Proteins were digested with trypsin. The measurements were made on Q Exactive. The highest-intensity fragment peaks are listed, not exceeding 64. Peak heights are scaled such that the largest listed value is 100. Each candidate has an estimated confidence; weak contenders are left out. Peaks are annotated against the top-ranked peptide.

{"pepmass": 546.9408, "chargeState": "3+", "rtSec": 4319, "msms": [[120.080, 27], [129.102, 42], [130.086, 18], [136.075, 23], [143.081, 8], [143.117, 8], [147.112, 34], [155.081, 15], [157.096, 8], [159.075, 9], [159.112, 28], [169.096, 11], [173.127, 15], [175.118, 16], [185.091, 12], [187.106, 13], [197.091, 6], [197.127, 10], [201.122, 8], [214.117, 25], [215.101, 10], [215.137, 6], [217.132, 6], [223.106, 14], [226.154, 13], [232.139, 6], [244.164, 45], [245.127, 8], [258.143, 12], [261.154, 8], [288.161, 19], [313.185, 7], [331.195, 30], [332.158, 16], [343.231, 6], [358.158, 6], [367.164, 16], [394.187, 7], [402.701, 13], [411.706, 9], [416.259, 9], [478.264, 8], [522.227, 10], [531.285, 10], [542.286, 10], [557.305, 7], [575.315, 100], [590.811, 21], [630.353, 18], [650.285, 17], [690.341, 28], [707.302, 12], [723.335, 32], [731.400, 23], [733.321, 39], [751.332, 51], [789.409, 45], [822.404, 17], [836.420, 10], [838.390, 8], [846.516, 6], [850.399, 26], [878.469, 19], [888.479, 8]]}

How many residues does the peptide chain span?
It contains 14 residues.

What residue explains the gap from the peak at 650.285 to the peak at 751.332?
The separation is 101.047, consistent with threonine (T) at residue mass 101.048.

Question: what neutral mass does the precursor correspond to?
With 1.00728 as the proton mass, (m/z − 1.00728) × 3 = 1637.801 Da.

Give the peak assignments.
immonium F 120.080 | y1-H2O+ 129.102 | y1-NH3+ 130.086 | immonium Y 136.075 | y1+ 147.112 | y3-H2O++ 157.096 | int. TV-CO 173.127 | int. SP 185.091 | int. VD-CO 187.106 | int. TV 201.122 | int. VD 215.101 | int. PF-CO 217.132 | a2+ 223.106 | y2-H2O+ 226.154 | y2+ 244.164 | int. PF 245.127 | y5++ 288.161 | y3-H2O+ 313.185 | y3+ 331.195 | int. PFS 332.158 | b6-H2O++ 367.164 | y4+ 478.264 | b4+ 522.227 | y5-H2O+ 557.305 | y5+ 575.315 | b5+ 650.285 | y6+ 690.341 | a6+ 723.335 | b6-H2O+ 733.321 | b6+ 751.332 | y7+ 789.409 | a7+ 822.404 | b7+ 850.399 | y8+ 888.479

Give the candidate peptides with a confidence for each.
SYRDQTVVDPFSPK
Chance of being right: 99%

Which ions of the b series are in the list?
b4, b5, b6 and b7.

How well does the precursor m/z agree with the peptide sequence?
Theory gives m/z 546.9423; the error is then -2.7 ppm.